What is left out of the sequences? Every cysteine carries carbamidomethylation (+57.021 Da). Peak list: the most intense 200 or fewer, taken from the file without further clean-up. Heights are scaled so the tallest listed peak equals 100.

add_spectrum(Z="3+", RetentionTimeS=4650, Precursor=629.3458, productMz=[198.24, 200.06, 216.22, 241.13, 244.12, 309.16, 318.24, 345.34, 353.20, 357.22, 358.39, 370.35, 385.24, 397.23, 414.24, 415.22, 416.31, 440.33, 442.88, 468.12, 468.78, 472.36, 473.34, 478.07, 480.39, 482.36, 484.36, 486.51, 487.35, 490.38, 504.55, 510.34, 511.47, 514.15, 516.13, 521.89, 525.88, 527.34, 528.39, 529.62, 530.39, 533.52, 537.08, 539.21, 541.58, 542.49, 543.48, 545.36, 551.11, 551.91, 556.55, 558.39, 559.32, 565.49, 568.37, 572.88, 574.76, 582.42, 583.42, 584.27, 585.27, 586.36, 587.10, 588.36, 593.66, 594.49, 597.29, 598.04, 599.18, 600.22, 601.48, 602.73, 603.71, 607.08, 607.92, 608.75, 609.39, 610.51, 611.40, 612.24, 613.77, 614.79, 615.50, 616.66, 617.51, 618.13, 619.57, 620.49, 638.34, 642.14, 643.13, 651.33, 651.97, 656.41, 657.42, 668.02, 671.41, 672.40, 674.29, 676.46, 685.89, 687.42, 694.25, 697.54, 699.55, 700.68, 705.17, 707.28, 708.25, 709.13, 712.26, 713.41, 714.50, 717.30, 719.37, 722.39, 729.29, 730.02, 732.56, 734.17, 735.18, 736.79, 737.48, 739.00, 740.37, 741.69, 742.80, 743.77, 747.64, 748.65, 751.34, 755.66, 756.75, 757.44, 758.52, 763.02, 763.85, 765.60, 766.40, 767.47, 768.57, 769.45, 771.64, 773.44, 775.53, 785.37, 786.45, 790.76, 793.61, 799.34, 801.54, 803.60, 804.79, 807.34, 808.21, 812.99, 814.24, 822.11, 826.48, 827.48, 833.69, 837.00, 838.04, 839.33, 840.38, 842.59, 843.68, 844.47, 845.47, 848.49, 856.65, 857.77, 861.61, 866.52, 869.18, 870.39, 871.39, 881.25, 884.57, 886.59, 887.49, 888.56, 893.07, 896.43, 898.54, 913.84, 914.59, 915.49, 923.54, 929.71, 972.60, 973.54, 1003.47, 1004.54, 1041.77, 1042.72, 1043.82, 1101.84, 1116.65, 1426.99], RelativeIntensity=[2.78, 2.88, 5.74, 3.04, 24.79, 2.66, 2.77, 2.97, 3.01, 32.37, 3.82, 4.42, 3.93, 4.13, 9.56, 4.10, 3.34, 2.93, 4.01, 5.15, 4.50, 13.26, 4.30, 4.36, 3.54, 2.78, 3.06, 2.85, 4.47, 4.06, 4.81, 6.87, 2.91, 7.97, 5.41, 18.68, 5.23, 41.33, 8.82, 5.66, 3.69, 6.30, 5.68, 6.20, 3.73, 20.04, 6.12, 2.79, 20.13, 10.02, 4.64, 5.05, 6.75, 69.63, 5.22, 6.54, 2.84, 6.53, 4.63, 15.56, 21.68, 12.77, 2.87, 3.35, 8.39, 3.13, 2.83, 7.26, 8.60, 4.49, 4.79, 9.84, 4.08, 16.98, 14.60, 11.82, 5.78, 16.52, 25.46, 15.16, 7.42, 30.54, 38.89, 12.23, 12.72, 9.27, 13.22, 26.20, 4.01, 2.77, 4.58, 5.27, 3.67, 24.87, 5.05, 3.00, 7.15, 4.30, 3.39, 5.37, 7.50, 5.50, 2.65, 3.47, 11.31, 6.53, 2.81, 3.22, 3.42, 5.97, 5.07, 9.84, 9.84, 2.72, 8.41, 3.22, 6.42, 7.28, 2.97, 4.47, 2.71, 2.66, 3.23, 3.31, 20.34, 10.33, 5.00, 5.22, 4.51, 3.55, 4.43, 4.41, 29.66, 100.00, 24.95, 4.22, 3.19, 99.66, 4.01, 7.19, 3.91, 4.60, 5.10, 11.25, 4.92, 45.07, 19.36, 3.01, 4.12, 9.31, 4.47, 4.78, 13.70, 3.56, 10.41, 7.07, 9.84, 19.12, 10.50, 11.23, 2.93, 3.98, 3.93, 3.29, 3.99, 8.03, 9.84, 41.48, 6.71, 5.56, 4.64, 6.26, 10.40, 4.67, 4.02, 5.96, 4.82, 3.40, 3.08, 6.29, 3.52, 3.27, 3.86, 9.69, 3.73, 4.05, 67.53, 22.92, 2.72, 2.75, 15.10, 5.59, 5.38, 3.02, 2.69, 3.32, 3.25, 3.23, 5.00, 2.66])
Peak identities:
  200.06 b1+
  244.12 y2+
  357.22 y3+
  358.39 y3+ 13C
  414.24 b3+
  472.36 y4+
  473.34 y4+ 13C
  521.89 y9++
  527.34 b4+
  528.39 b4+ 13C
  565.49 y10++
  585.27 y5+
  611.40 b5-NH3+
  615.50 b10++
  656.41 y6+
  657.42 y6+ 13C
  740.37 b6-NH3+
  757.44 b6+
  758.52 b6+ 13C
  765.60 b13++
  785.37 y7+
  786.45 y7+ 13C
  822.11 b14++
  826.48 b7-H2O+
  827.48 b7-NH3+
  844.47 b7+
  845.47 b7+ 13C
  861.61 b15-H2O++
  896.43 y8-H2O+
  914.59 y8+
  915.49 y8+ 13C
  972.60 b8+
  973.54 b8+ 13C
Candidate: [+43.0058]-RTLLTESKEEAIDLPK (prob. 80%); or other (prob. 20%)

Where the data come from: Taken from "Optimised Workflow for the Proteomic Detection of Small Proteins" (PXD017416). In terms of species, the sample is from Bacillus subtilis subsp. subtilis str. 168. Conditions of this sample: strain: 168 trp+; material: cells; extract: Lys-C digest; method: LTQ Orbitrap Elite, CID. Fragmentation technique: CID. Expect fragment mass errors of up to 0.5 m/z.